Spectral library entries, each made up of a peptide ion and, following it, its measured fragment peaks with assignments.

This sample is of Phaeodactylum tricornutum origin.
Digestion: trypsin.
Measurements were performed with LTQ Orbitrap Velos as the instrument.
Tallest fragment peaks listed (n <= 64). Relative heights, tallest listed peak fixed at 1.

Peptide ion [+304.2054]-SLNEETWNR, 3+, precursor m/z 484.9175
[102.055, 0.473] [E immonium] [110.071, 0.188] [130.065, 0.068] [136.076, 0.069] [143.100, 0.073] [145.109, 0.097] [153.108, 0.302] [157.097, 0.183]
[158.081, 0.219] [159.092, 0.289] [W immonium] [159.103, 0.166] [160.088, 0.090] [161.110, 0.250] [162.094, 0.203] [163.110, 0.066] [173.128, 0.068]
[175.119, 0.364] [y1] [201.183, 0.166] [203.182, 0.087] [219.148, 0.222] [219.194, 0.167] [221.194, 0.096] [230.164, 0.080] [244.092, 0.090] [internal NE]
[255.144, 0.071] [272.136, 0.151] [y2-NH3] [288.649, 0.082] [y4²⁺] [289.162, 0.271] [y2] [298.162, 0.071] [305.209, 0.117] [374.231, 0.709] [374.710, 0.065]
[392.242, 1.000] [b1] [420.231, 0.083] [432.254, 0.069] [451.316, 0.223] [452.277, 0.121] [475.241, 0.516] [y3] [477.331, 0.137] [a2] [487.315, 0.193] [b2-H2O]
[488.293, 0.103] [501.271, 0.066] [503.294, 0.249] [505.327, 0.474] [b2] [576.288, 0.986] [y4] [581.336, 0.109] [595.324, 0.073] [606.334, 0.185]
[619.369, 0.444] [b3] [620.387, 0.067] [646.356, 0.073] [661.380, 0.112] [687.322, 0.199] [y5-H2O] [692.370, 0.074] [705.329, 0.448] [y5] [720.417, 0.095] [a4]
[721.361, 0.166] [747.403, 0.064] [748.409, 0.216] [b4] [816.365, 0.144] [y6-H2O] [834.372, 0.299] [y6] [913.388, 0.099] [930.398, 0.077] [y7-H2O] [948.417, 0.177] [y7]
Reliability: 0.99

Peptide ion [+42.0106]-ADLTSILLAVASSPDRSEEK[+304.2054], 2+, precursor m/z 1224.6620
[139.088, 0.032] [145.101, 0.070] [171.076, 0.051] [201.123, 0.069] [internal SI] [201.184, 0.174] [203.183, 0.045] [205.189, 0.082] [215.138, 0.032] [internal LT]
[219.194, 0.126] [223.200, 0.059] [227.177, 0.033] [internal IL] [229.082, 0.239] [b2] [266.150, 0.048] [284.160, 0.092] [305.206, 0.045] [312.156, 0.118] [internal DLT-H2O]
[314.171, 0.474] [a3] [330.162, 0.042] [internal DLT] [342.166, 0.899] [b3] [381.177, 0.034] [399.186, 0.032] [407.186, 0.034] [418.292, 0.040] [425.203, 0.546] [b4-H2O]
[443.214, 0.474] [b4] [451.313, 0.057] [y1] [476.762, 0.034] [484.239, 0.033] [494.224, 1.000] [512.235, 0.682] [b5-H2O] [520.230, 0.046] [530.244, 0.073] [b5]
[580.359, 0.054] [y2] [592.852, 0.034] [607.315, 0.040] [625.318, 0.546] [b6-H2O] [643.324, 0.100] [b6] [648.322, 0.049] [755.651, 0.031] [756.414, 0.124] [b7]
[790.907, 0.031] [872.807, 0.035] [935.492, 0.043] [y5-NH3] [952.532, 0.307] [y5] [953.007, 0.031] [977.413, 0.047] [1111.202, 0.031] [1147.536, 0.042]
[1164.604, 0.089] [y7] [1251.660, 0.059] [y8] [1252.635, 0.045] [1260.594, 0.066] [1338.680, 0.144] [y9] [1373.659, 0.043] [1374.692, 0.036] [1392.710, 0.031] [y10-NH3]
[1409.705, 0.250] [y10] [1508.785, 0.185] [y11] [1510.763, 0.039] [1579.815, 0.319] [y12] [1581.797, 0.047] [1692.898, 0.166] [y13] [1694.875, 0.062] [1805.992, 0.141] [y14]
Reliability: 0.99